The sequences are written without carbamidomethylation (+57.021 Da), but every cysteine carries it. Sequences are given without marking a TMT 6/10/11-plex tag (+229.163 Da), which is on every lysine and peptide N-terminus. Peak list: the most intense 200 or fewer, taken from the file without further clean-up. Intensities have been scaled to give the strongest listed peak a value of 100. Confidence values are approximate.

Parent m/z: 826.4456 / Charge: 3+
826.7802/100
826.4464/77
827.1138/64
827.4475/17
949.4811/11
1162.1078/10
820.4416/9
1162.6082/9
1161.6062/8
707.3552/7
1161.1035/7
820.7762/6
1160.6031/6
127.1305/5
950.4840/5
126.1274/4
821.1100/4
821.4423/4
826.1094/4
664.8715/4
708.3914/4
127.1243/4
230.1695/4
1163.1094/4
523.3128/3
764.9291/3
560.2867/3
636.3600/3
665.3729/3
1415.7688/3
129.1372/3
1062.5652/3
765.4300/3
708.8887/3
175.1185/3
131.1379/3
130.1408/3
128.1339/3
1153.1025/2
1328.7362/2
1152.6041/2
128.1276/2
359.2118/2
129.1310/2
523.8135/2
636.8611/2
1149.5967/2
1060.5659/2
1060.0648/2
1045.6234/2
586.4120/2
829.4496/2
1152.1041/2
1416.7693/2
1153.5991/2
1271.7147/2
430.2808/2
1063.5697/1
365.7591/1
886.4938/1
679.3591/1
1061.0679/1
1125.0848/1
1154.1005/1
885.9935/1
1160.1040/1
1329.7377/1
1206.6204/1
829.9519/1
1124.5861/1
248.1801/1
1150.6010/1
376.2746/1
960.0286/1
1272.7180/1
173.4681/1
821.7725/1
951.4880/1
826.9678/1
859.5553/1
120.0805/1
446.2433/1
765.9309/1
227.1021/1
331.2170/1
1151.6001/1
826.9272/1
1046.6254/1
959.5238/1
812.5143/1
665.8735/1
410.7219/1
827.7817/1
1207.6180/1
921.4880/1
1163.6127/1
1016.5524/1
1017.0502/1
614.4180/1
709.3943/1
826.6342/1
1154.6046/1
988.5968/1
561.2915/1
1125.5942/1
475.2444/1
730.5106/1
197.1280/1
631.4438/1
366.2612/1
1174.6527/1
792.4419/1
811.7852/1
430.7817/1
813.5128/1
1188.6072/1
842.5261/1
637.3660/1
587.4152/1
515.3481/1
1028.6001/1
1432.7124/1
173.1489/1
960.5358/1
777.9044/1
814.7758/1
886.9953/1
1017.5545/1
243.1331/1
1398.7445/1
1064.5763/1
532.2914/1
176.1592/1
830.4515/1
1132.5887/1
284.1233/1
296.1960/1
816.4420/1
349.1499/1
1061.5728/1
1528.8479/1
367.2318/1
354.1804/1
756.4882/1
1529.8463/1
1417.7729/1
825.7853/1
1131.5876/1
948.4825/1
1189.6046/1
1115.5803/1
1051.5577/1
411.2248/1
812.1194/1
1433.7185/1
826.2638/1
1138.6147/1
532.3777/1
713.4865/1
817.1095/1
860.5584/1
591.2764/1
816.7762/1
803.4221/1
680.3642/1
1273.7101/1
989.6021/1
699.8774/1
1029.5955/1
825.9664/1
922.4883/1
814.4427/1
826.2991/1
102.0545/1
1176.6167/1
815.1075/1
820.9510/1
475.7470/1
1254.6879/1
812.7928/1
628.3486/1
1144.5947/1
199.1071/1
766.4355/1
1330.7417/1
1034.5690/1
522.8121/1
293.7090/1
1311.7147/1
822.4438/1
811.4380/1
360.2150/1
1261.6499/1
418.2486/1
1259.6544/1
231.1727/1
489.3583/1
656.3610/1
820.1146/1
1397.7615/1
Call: ESNFLEISGPEGEEVVKR
Estimated probability: 0.99
Close rivals: n/a
Theoretical neutral mass: 2476.3215 Da
Error: -2.6 ppm
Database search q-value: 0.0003
Taxon: Chaetomium thermophilum
Fragment assignments: [(102.0545, "immonium E"), (120.0805, "immonium F"), (126.1274, "tag reporter"), (127.1243, "tag reporter"), (127.1305, "tag reporter"), (128.1276, "tag reporter"), (128.1339, "tag reporter"), (129.1310, "tag reporter"), (129.1372, "tag reporter"), (130.1408, "tag reporter"), (131.1379, "tag reporter"), (175.1185, "y1"), (199.1071, "int PE-CO"), (227.1021, "int PE"), (230.1695, "tag ion"), (231.1727, "tag ion 13C"), (243.1331, "int LE"), (284.1233, "int GPE"), (331.2170, "a1"), (349.1499, "int SNF"), (359.2118, "b1"), (360.2150, "b1 13C"), (365.7591, "y4^2"), (366.2612, "y4^2 13C"), (418.2486, "a2"), (430.2808, "y5^2"), (430.7817, "y5^2 13C"), (446.2433, "b2"), (515.3481, "y2-NH3"), (523.3128, "y7^2"), (523.8135, "y7^2 13C"), (532.2914, "a3"), (532.3777, "y2"), (560.2867, "b3"), (561.2915, "b3 13C"), (614.4180, "y3-NH3"), (631.4438, "y3"), (636.3600, "y9^2"), (636.8611, "y9^2 13C"), (637.3660, "y9^2 13C2"), (656.3610, "y10-NH3^2"), (664.8715, "y10^2"), (665.3729, "y10^2 13C"), (665.8735, "y10^2 13C2"), (679.3591, "a4"), (680.3642, "a4 13C"), (699.8774, "y11-NH3^2"), (707.3552, "b4"), (708.3914, "y11^2"), (708.8887, "y11^2 13C"), (709.3943, "y11^2 13C2"), (713.4865, "y4-NH3"), (730.5106, "y4"), (764.9291, "y12^2"), (765.4300, "y12^2 13C"), (765.9309, "y12^2 13C2"), (766.4355, "y12^2 13C3"), (792.4419, "a5"), (820.4416, "b5"), (826.4464, "prec^3"), (826.7802, "prec^3 13C"), (827.1138, "prec^3 13C2"), (827.4475, "prec^3 13C3"), (829.4496, "y13^2"), (829.9519, "y13^2 13C"), (830.4515, "y13^2 13C2"), (842.5261, "y5-NH3"), (859.5553, "y5"), (860.5584, "y5 13C"), (885.9935, "y14^2"), (886.4938, "y14^2 13C"), (886.9953, "y14^2 13C2"), (921.4880, "a6"), (922.4883, "a6 13C"), (949.4811, "b6"), (950.4840, "b6 13C"), (951.4880, "b6 13C2"), (959.5238, "y15^2"), (960.0286, "y15^2 13C"), (960.5358, "y15^2 13C2"), (988.5968, "y6"), (989.6021, "y6 13C"), (1016.5524, "y16^2"), (1017.0502, "y16^2 13C"), (1017.5545, "y16^2 13C2"), (1028.6001, "y7-NH3"), (1029.5955, "y7-NH3 13C"), (1034.5690, "a7"), (1045.6234, "y7"), (1046.6254, "y7 13C"), (1051.5577, "y17-NH3^2"), (1060.0648, "y17^2"), (1060.5659, "y17^2 13C"), (1061.0679, "y17^2 13C2"), (1061.5728, "y17^2 13C3"), (1062.5652, "b7"), (1063.5697, "b7 13C"), (1064.5763, "b7 13C2"), (1131.5876, "b8-H2O"), (1132.5887, "b8-H2O 13C"), (1149.5967, "b8"), (1150.6010, "b8 13C"), (1151.6001, "b8 13C2"), (1152.1041, "b17^2"), (1152.6041, "b17^2 13C"), (1153.1025, "b17^2 13C2"), (1153.5991, "b17^2 13C3"), (1174.6527, "y8"), (1188.6072, "b9-H2O"), (1189.6046, "b9-H2O 13C"), (1206.6204, "b9"), (1207.6180, "b9 13C"), (1254.6879, "y9-NH3"), (1271.7147, "y9"), (1272.7180, "y9 13C"), (1311.7147, "y10-NH3"), (1328.7362, "y10"), (1329.7377, "y10 13C"), (1330.7417, "y10 13C2"), (1397.7615, "y11-H2O"), (1398.7445, "y11-NH3"), (1415.7688, "y11"), (1416.7693, "y11 13C"), (1417.7729, "y11 13C2"), (1432.7124, "b11"), (1433.7185, "b11 13C"), (1528.8479, "y12"), (1529.8463, "y12 13C")]

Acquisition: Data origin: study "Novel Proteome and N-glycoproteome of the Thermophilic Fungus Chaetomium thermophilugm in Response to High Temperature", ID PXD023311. Taxon: Thermochaetoides thermophila. Sample conditions: strain: CGMCC 3.17990; material: mycelium; medium: CCM medium; time: 3 days growth; temperature: 30, 50 and 55 °C mixed in one TMT set; fraction: 8. For digestion, trypsin was used. MS instrument: Q Exactive Plus | fragmentation: HCD.